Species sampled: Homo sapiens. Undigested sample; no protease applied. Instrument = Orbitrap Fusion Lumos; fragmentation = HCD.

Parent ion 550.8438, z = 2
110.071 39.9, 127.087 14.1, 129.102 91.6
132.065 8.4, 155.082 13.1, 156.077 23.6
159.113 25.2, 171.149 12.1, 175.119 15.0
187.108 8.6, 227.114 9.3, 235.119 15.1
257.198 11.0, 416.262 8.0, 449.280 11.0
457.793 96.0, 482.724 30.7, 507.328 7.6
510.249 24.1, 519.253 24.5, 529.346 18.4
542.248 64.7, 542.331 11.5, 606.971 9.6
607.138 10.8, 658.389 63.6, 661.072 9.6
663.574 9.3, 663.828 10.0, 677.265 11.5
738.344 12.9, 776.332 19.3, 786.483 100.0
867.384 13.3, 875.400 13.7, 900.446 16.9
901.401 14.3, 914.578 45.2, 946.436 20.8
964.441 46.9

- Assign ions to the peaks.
  - 175.12: y1
- 416.26: y3
- 529.35: y4
- 658.39: y5
- 786.48: y6
- 914.58: y7
- 457.79: y7²⁺
- 507.33: y8²⁺
- 187.11: b2
- 449.28: y7-NH3²⁺
- 159.11: a2
- 542.33: precursor-NH3²⁺
- 257.20: internal-KK

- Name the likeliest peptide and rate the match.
  SVKKELLQR 99%

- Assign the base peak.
  m/z 786.483, ion y6, the last 6 residues (KELLQR), charge 1+.

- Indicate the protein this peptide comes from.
  Transcription and mRNA export factor ENY2 (ENY2, Q9NPA8), residues 82 to 90.